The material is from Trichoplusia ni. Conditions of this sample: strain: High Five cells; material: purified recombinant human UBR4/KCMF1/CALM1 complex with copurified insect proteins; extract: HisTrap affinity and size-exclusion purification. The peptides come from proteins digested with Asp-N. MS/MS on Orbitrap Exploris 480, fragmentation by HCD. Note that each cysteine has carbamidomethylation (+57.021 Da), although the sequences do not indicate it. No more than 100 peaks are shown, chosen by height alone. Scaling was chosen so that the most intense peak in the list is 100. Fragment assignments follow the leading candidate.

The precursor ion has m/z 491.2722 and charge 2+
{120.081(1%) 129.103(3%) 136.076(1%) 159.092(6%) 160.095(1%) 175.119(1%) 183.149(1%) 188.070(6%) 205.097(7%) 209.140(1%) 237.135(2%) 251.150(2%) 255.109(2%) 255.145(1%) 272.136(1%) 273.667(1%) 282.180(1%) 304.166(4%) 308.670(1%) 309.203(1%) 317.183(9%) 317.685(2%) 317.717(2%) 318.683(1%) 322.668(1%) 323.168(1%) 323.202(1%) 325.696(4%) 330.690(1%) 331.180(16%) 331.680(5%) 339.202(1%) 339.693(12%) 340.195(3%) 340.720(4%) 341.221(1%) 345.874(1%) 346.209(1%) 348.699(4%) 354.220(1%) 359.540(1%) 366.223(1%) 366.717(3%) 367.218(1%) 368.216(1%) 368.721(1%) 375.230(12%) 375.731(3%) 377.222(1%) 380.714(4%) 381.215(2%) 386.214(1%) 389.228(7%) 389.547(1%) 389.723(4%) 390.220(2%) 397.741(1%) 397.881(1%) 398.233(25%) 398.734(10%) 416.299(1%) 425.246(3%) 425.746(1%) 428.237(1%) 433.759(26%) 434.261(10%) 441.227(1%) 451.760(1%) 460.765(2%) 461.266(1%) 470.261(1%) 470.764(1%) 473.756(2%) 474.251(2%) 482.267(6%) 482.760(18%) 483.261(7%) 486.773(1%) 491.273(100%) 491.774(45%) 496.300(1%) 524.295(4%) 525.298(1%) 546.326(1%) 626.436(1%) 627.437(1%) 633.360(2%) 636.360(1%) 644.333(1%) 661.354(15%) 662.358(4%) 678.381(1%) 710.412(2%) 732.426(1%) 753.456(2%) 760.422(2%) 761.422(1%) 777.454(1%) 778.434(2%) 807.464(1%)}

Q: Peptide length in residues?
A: It has 7 residues.

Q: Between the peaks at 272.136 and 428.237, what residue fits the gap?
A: Spacing 156.101 -> arginine (R), residue mass 156.101.

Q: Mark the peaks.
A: 159.092 immonium W, 160.095 immonium W M+1, 205.097 y1, 209.140 internal HV-CO, 237.135 internal HV, 251.150 internal LH, 255.109 b2-NH3, 272.136 b2, 304.166 y2, 330.690 b5-H2O++, 331.180 b5-NH3++, 331.680 b5-NH3++ M+1, 339.693 b5++, 340.195 b5++ M+1, 380.714 b6-NH3++, 381.215 b6-NH3++ M+1, 389.228 b6++, 425.246 y6-NH3++, 425.746 y6-NH3++ M+1, 428.237 b3, 433.759 y6++, 434.261 y6++ M+1, 441.227 y3, 482.267 precursor-H2O++, 482.760 precursor-NH3++, 483.261 precursor-NH3++ M+1, 491.273 precursor++, 491.774 precursor++ M+1, 524.295 b4-NH3, 525.298 b4-NH3 M+1, 661.354 b5-NH3, 662.358 b5-NH3 M+1, 678.381 b5, 710.412 y5, 760.422 b6-NH3, 761.422 b6-NH3 M+1, 777.454 b6

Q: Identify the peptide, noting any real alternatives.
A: DRRLHVW - 99%